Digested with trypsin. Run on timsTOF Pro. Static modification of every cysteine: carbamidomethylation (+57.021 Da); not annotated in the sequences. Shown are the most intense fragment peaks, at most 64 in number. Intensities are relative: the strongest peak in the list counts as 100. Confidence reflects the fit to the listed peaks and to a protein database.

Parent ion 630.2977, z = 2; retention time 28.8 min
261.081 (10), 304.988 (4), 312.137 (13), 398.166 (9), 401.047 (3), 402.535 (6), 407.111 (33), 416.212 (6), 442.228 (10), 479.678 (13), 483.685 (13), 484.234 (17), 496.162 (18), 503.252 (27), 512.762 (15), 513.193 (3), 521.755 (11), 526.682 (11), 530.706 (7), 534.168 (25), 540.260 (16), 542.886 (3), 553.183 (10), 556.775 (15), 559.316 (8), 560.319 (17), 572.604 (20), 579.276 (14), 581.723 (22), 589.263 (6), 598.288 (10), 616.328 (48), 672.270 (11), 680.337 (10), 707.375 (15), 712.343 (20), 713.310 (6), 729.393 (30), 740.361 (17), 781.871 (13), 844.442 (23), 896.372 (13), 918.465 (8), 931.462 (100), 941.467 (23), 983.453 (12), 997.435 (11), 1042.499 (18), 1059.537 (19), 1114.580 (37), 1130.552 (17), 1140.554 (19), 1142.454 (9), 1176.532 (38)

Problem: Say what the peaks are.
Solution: 416.212 y4, 503.252 y5, 616.328 y6, 844.442 y8, 931.462 y9, 1059.537 y10, 1130.552 y11, 941.467 b9, 1042.499 y10-NH3, 521.755 y10-NH3(2+), 556.775 y11-H2O(2+), 398.166 b4-H2O, 513.193 b5-H2O

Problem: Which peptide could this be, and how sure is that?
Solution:
* EAQSDILSPDGK	0.90